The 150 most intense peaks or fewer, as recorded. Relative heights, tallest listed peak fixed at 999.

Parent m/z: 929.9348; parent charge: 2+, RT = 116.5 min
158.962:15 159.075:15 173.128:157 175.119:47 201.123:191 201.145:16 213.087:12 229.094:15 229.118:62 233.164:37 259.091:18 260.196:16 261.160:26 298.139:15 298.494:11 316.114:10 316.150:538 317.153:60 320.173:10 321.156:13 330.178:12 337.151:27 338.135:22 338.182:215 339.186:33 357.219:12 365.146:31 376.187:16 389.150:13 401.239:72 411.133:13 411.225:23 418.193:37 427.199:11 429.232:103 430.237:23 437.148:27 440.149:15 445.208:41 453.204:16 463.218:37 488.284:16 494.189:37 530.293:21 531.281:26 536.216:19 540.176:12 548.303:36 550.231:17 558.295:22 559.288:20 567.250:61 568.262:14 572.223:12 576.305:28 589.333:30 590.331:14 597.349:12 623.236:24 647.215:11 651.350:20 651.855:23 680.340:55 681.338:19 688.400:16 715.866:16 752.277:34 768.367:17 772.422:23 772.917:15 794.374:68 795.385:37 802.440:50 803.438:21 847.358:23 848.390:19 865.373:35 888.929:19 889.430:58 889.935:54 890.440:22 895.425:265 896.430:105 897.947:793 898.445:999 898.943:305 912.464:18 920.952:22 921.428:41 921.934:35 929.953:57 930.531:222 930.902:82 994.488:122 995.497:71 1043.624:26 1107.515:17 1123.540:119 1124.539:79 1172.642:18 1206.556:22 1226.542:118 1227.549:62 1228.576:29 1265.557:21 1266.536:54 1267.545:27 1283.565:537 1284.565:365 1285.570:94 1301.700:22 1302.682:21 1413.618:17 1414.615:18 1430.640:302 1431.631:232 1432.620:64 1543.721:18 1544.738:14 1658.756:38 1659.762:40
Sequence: SLDLFGCEVTNLNDYR, 0.99
PTMs: none
Bonds covered: 14 of 15
Neutral mass: 1857.855 Da
Assigned peaks:
173.128,a2
175.119,y1
201.123,b2
229.118,int LD
233.164,int LF-CO
261.160,int LF
298.139,b3-H2O
316.150,b3
317.153,b3 13C
320.173,y2-H2O
321.156,y2-NH3
338.182,y2
339.186,y2 13C
376.187,int DLF
389.150,int GCEV
401.239,a4
411.225,b4-H2O
429.232,b4
430.237,b4 13C
437.148,int FGCE
453.204,y3
548.303,a5
550.231,y4-NH3
558.295,b5-H2O
567.250,y4
576.305,b5
680.340,y5
681.338,y5 13C
794.374,y6
847.358,b8-H2O
865.373,b8
895.425,y7
896.430,y7 13C
921.428,precursor-NH3^2
921.934,precursor-NH3^2 13C
994.488,y8
995.497,y8 13C
1123.540,y9
1124.539,y9 13C
1226.542,y10
1227.549,y10 13C
1265.557,y11-H2O
1266.536,y11-NH3
1267.545,y11-NH3 13C
1283.565,y11
1284.565,y11 13C
1285.570,y11 13C2
1413.618,y12-NH3
1414.615,y12-NH3 13C
1430.640,y12
1431.631,y12 13C
1543.721,y13
1658.756,y14
1659.762,y14 13C

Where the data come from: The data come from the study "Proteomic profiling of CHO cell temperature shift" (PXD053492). The sample derives from Cricetulus griseus. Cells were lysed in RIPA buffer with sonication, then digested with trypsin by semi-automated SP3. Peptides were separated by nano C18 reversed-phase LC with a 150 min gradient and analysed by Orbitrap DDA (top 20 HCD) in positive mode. Recorded for this sample: strain: CHO-K1 (monoclonal antibody producing); material: cells; medium: SFM-II; treatment: 37 °C (no shift). The peptides come from proteins digested with trypsin. The fragmentation method was HCD, and the measurements were made on Orbitrap Eclipse.